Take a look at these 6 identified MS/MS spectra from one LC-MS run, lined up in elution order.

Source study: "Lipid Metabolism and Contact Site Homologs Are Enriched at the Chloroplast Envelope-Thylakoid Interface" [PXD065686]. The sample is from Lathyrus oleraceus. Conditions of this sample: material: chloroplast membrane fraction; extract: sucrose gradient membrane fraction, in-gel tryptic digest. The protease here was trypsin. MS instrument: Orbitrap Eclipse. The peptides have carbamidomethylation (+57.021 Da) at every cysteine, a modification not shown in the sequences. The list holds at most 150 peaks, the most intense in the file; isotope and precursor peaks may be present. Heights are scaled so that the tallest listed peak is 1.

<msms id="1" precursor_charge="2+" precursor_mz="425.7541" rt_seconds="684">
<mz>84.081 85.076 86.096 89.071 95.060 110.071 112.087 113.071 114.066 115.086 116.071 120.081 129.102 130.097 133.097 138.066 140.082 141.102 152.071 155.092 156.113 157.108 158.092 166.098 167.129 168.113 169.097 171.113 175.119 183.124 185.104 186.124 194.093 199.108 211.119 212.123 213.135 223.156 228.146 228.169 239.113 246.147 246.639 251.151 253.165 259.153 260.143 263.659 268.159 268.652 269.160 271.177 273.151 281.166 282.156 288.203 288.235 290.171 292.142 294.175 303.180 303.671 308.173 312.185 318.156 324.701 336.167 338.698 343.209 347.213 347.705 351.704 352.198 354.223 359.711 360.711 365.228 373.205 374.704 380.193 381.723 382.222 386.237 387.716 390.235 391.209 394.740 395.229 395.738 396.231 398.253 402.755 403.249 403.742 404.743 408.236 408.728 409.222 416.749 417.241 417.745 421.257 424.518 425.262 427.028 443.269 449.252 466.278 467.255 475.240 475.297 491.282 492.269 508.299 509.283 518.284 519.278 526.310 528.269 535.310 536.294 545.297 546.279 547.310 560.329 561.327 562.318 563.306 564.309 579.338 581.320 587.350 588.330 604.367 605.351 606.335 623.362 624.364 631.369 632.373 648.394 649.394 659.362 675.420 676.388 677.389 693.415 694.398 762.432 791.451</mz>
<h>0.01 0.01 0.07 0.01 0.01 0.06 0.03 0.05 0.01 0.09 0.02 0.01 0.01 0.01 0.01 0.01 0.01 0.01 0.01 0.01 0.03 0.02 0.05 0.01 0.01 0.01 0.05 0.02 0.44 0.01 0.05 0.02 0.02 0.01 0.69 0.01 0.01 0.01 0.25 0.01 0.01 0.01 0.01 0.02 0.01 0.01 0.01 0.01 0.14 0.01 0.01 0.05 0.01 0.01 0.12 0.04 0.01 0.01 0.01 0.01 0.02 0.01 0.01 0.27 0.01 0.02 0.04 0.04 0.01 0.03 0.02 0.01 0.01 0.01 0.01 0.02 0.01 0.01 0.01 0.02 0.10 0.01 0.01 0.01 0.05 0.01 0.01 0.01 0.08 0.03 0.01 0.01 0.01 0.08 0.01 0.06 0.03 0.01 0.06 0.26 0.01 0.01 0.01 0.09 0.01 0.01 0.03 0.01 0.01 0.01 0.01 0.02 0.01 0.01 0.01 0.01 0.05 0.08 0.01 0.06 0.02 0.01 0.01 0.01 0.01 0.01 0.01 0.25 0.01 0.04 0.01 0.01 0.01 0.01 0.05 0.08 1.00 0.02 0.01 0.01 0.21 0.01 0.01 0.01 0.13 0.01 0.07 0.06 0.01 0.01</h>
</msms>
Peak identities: y(5) 623.36, b(2)-NH3 211.12, y(1) 175.12, y(5)(2+) 312.19, precursor-NH3(2+) 417.24, b(5) 563.31, b(2) 228.15, a(6) 648.39, b(6) 676.39, b(5)(2+) 282.16, y(6)-NH3(2+) 381.72, y(4) 526.31, y(5)-NH3 606.34, immonium L/I 86.10, precursor-H2O(2+) 416.75, a(5) 535.31, b(4)-H2O 408.24, immonium H 110.07, y(5)-H2O 605.35, y(6)(2+) 390.24, y(2)-NH3 271.18, y(1)-NH3 158.09, b(6)(2+) 338.70, int PTH 336.17, y(2) 288.20, immonium R-NH3 112.09, int PTHL 449.25, y(1)-H2O 157.11, y(5)-H2O(2+) 303.18, int HL 251.15, int PT-CO 171.11, y(5) isotope 624.36, int PTH-H2O 318.16, y(4)-NH3 509.28, b(5)-NH3 546.28, int PT 199.11, y(6)-NH3 762.43, y(6)-NH3(2+) isotope 382.22, int HL-CO 223.16, b(5)-H2O(2+) 273.15, int RPTH 492.27, y(4)(2+) 263.66, b(5)-H2O 545.30, b(3)-NH3 308.17, b(6)-NH3 659.36, y(4)-H2O 508.30, b(6) isotope 677.39, int TH 239.11, precursor-NH3(2+) isotope 417.75, a(6) isotope 649.39, int THL 352.20, b(4)-NH3 409.22, b(2)-NH3 isotope 212.12, y(5)-NH3(2+) 303.67, b(5) isotope 564.31
Possible peptides:
1. ARPTHLR, probability 0.99
Formula: C36H63N15O9

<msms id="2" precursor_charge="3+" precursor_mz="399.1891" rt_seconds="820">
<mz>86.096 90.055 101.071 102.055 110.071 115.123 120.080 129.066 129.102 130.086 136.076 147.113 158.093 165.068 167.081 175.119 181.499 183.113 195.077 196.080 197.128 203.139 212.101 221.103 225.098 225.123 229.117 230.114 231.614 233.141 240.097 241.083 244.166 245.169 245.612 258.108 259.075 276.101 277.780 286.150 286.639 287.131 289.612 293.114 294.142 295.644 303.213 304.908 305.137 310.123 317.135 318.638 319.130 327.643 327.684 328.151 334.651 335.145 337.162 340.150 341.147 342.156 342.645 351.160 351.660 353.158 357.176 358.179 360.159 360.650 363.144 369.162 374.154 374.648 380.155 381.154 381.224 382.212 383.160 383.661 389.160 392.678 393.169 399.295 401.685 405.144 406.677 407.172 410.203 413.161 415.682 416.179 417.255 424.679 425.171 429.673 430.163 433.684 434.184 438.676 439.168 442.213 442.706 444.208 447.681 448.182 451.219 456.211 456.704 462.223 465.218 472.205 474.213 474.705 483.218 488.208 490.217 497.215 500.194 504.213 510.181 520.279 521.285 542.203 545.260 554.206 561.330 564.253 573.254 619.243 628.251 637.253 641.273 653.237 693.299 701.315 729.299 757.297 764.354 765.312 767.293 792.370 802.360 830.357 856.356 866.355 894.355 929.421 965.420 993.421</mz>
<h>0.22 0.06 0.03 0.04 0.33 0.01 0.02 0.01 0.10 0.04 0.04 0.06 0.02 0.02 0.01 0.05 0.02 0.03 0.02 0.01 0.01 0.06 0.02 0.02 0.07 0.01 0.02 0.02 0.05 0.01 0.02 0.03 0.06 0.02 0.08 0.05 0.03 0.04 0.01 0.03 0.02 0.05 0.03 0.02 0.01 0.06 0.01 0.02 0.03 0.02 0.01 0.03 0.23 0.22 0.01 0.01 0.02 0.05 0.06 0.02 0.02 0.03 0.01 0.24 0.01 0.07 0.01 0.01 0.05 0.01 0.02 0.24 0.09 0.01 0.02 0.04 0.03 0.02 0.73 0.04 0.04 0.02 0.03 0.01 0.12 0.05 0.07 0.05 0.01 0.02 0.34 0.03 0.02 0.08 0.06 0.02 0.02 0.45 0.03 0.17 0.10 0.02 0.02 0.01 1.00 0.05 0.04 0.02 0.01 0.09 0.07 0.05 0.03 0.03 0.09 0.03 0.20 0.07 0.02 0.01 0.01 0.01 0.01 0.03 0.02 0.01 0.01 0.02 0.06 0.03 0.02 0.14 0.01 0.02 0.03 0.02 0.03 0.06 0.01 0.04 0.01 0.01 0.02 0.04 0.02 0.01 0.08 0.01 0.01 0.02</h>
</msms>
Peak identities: b(7)(2+) 447.68, b(6)(2+) 383.16, immonium H 110.07, b(5)(2+) 319.13, immonium L/I 86.10, b(4) 490.22, b(7)-H2O(2+) 438.68, b(5) 637.25, b(7)-NH3(2+) 439.17, b(6)-H2O(2+) 374.15, a(4) 462.22, b(7) 894.36, b(4)(2+) 245.61, b(2) 225.10, b(3) 353.16, b(8)(2+) 497.22, y(2) 203.14, b(5)-CH4SO 573.25, y(1) 90.06, b(7)(2+) isotope 448.18, int M(+15.99)QE 405.14, b(4)-H2O 472.21, int QE 258.11, b(3)-H2O 335.15, int M(+15.99)Q 276.10, b(7)-CH4SO 830.36, b(6)(2+) isotope 383.66, immonium E 102.06, b(6) 765.31, b(5)-H2O 619.24, int HM(+15.99)QE 542.20, immonium Q 101.07, b(8)-H2O(2+) 488.21, int QE-H2O 240.10, b(5)-H2O(2+) 310.12, b(6)-CH4SO 701.32, int SQHM(+15.99) 500.19, int QHM(+15.99) 413.16, int QE-CO 230.11, int EV 229.12, b(8) 993.42, int QEV 357.18, int M(+15.99)QEV 504.21, a(7) 866.36, b(6)-NH3(2+) 374.65, b(8)-CH4SO 929.42
Possible peptides:
1. HSQHM(+15.99)QEVIA, probability 0.99
Formula: C49H78N16O17S

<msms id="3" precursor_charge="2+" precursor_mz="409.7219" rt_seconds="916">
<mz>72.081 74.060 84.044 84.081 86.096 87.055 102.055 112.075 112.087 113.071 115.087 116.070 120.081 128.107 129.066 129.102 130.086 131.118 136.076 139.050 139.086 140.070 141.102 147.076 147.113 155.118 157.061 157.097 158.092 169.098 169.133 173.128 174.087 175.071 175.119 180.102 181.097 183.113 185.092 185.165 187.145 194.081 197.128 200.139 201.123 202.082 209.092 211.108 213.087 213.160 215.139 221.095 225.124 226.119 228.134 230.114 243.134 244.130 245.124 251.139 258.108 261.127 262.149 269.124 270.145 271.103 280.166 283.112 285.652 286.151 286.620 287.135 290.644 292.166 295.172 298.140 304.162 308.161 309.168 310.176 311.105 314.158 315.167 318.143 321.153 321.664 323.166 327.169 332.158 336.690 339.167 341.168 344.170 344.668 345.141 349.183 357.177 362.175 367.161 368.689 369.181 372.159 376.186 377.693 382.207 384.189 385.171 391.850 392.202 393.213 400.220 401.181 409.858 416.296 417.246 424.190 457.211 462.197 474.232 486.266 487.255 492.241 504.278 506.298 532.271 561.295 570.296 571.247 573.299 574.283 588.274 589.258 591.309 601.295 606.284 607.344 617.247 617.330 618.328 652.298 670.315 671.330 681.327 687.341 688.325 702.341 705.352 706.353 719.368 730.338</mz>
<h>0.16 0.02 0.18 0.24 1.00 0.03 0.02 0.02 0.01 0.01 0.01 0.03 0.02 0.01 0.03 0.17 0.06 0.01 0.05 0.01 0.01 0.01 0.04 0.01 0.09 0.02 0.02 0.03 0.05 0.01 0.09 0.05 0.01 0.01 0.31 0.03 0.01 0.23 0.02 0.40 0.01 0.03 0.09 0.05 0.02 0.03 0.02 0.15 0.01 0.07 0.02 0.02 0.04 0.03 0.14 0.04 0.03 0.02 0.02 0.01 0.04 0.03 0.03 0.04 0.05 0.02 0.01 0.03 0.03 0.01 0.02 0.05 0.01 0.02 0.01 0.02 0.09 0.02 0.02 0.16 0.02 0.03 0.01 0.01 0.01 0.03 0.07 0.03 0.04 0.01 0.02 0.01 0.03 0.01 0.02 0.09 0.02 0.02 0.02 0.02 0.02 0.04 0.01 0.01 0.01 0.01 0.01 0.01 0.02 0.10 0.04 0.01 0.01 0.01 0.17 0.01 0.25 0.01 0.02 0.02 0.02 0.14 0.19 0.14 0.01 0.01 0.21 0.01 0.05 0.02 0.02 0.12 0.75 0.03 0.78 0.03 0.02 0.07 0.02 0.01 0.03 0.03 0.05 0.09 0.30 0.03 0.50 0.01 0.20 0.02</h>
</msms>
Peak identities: immonium L/I 86.10, y(5) 591.31, y(6) 705.35, y(1) 175.12, y(6)-NH3 688.33, int SL-H2O 183.11, y(4) 504.28, immonium E-H2O 84.04, y(3) 417.25, b(2)-NH3 211.11, b(2) 228.13, y(2) 304.16, y(6)-H2O 687.34, y(5)-H2O 573.30, y(2)-NH3 287.14, y(1)-NH3 158.09, int SL-CO 173.13, a(2) 200.14, int LE-H2O 225.12, y(3)-NH3 400.22, int LE 243.13, immonium N 87.06, int NS 202.08, int SL 201.12, immonium E 102.06, b(3)-NH3 298.14, int SS-H2O 157.06, y(4)-NH3 487.26, y(5)-NH3 574.28, int LE-CO 215.14, y(4)-H2O 486.27, y(4)-NH3(2+) 244.13, immonium R-NH3 112.09, b(3) 315.17, int NS-CO 174.09, int SS-CO 147.08, int SS 175.07, b(4)-H2O 384.19, b(4)-NH3 385.17, y(2)-H2O 286.15, y(6) isotope 706.35
Possible peptides:
1. LNSSLER, probability 0.99
Formula: C33H59N11O13

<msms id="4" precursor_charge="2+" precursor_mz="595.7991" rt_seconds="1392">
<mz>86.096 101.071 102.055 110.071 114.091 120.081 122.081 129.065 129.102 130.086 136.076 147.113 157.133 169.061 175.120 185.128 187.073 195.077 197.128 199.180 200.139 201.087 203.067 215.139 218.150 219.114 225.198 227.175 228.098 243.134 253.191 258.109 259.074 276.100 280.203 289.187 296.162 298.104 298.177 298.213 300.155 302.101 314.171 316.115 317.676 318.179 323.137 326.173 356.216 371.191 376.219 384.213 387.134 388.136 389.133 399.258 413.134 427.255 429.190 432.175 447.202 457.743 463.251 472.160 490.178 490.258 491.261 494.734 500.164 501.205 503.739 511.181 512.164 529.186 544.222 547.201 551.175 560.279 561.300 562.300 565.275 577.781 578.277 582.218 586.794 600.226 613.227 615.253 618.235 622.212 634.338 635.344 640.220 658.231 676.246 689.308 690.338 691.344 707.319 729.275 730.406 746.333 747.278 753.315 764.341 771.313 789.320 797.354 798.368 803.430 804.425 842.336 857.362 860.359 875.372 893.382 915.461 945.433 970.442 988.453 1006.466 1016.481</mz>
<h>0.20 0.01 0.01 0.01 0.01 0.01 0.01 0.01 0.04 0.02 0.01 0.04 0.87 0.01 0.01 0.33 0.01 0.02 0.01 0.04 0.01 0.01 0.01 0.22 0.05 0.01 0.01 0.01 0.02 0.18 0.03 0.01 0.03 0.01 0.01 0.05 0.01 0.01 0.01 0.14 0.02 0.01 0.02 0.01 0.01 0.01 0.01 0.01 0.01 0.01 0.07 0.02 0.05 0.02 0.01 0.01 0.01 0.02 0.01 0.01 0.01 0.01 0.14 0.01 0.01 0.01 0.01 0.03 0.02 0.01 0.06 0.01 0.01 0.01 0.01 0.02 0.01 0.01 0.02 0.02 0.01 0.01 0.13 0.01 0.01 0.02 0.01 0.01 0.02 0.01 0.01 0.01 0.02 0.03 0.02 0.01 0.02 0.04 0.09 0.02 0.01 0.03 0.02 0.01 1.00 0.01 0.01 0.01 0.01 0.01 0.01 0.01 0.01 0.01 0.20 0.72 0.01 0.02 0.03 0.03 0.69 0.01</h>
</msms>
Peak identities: y(8) 764.34, a(2) 157.13, y(9) 893.38, y(10) 1006.47, b(2) 185.13, int LE-CO 215.14, immonium L/I 86.10, y(9)-H2O 875.37, int LE 243.13, y(5) 463.25, b(3) 298.21, y(6) 578.28, y(7) 707.32, y(4) 376.22, y(10)(2+) 503.74, y(3) 289.19, y(2) 218.15, y(1) 147.11, y(1)-H2O 129.10, int IL-CO 199.18, y(8)-H2O 746.33, y(10)-H2O 988.45, y(10)-H2O(2+) 494.73, b(4) 427.26, int LEG 300.16, y(1)-NH3 130.09, int IL 227.18, a(4) 399.26, int EGE-H2O 298.10, precursor-H2O(2+) 586.79, int GED 302.10, b(3)-H2O 280.20, y(7)-H2O 689.31, y(2)-H2O 200.14, int EG-H2O 169.06, immonium E 102.06, y(11)(2+) 560.28, int GEDS 389.13, int ILE 356.22, int DS 203.07, int EG 187.07, int EGE 316.12
Possible peptides:
1. AILEGEDSSAAK, probability 0.99
Formula: C49H83N13O21

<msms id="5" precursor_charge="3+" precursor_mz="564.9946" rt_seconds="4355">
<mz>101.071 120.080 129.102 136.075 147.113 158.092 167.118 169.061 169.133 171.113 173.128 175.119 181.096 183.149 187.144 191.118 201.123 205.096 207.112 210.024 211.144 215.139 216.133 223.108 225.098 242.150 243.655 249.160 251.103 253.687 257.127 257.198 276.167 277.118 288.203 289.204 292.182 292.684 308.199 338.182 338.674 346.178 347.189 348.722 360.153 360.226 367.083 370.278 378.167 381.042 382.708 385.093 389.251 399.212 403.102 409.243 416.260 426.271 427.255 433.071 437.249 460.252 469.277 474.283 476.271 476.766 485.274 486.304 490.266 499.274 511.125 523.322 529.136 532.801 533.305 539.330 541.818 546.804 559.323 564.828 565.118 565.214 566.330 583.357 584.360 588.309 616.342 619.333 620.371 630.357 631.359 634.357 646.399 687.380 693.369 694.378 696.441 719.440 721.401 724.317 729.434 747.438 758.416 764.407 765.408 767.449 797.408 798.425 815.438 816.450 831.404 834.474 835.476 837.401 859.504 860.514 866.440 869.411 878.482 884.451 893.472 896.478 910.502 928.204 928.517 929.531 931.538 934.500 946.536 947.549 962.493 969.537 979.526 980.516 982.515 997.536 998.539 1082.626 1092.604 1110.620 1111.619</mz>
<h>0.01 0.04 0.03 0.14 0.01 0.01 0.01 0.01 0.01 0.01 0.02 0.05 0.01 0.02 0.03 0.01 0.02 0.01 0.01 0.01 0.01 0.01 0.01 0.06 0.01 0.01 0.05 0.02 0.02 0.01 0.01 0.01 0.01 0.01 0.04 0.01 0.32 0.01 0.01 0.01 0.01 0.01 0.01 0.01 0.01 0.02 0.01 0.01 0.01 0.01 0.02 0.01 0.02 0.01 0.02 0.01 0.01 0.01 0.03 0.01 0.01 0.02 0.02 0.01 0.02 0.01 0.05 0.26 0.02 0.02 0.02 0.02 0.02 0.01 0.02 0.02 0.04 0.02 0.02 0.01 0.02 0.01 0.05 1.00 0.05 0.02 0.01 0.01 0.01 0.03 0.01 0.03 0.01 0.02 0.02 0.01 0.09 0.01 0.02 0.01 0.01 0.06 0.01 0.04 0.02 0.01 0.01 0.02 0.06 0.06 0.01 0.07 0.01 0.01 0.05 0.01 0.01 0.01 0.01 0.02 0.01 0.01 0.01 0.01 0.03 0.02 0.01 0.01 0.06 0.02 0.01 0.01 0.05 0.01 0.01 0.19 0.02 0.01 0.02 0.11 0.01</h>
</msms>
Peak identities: y(5) 583.36, y(5)(2+) 292.18, y(4) 486.30, b(8) 997.54, immonium Y 136.08, b(9) 1110.62, y(6) 696.44, b(7) 834.47, y(8) 946.54, b(6) 747.44, int SY-CO 223.11, y(7) 859.50, b(8)-H2O 979.53, y(1) 175.12, y(5) isotope 584.36, y(4)(2+) 243.66, immonium F 120.08, b(5) 634.36, int TL-CO 187.14, y(8)-H2O 928.52, b(2)(2+) 129.10, precursor-NH3(3+) 559.32, int SY 251.10, y(4)-NH3 469.28, y(3) 389.25, b(8)(2+) 499.27, b(8)-H2O(2+) 490.27, b(8) isotope 998.54, b(4) 533.31, int LS-CO 173.13, b(9)-H2O 1092.60, int LP-CO 183.15, int LS 201.12, b(9)-H2O(2+) 546.80, b(6)-H2O 729.43, int PPLT 409.24, a(8) 969.54, int LP 211.14, b(9) isotope 1111.62, b(2) 257.20, y(7) isotope 860.51, int FET 378.17, b(5)-H2O 616.34, y(5)(2+) isotope 292.68, y(2) 276.17, y(6)(2+) 348.72, b(8)-NH3 980.52, int FE 277.12, int TL 215.14, a(9) 1082.63, b(7) isotope 835.48, y(1)-NH3 158.09, int FET-H2O 360.15, int LPP 308.20
Possible peptides:
1. KKFETLSYLPPLTR, probability 0.99
Formula: C80H129N19O21

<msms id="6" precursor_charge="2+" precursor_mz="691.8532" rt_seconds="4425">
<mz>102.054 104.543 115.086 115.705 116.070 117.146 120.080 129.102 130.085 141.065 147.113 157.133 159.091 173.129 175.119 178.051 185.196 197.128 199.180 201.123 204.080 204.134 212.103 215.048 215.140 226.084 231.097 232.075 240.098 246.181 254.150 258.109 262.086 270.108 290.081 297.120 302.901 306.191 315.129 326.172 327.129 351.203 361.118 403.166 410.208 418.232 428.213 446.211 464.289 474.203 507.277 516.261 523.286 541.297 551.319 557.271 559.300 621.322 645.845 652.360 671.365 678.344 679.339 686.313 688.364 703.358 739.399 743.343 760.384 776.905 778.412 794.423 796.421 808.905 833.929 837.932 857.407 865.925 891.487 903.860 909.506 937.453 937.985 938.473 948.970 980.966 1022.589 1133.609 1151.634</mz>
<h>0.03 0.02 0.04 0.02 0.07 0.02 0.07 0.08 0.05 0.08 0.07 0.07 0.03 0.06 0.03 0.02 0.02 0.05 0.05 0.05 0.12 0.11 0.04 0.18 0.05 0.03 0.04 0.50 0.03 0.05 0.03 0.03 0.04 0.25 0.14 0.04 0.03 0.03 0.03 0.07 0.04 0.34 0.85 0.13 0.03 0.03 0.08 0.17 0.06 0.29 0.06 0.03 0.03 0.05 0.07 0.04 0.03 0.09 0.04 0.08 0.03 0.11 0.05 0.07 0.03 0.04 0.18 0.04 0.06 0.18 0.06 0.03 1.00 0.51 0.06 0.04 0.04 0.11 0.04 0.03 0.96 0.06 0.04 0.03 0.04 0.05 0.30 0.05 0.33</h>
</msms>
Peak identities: y(8) 796.42, y(9) 909.51, b(3) 361.12, b(2) 232.08, y(3) 351.20, y(11) 1151.63, y(10) 1022.59, b(4) 474.20, y(7) 739.40, int CE 290.08, int CEI 403.17, a(2) 204.08, y(2) 204.13, y(1)-H2O 129.10, y(1) 147.11, y(5) 551.32, immonium F 120.08, y(8)-H2O 778.41, y(4) 464.29, int SI-CO 173.13, y(1)-NH3 130.09, int SI 201.12, int CE-CO 262.09, y(9)-H2O 891.49, immonium E 102.05
Possible peptides:
1. ACEIIGSTSIFGK, probability 0.99
Formula: C60H99N15O20S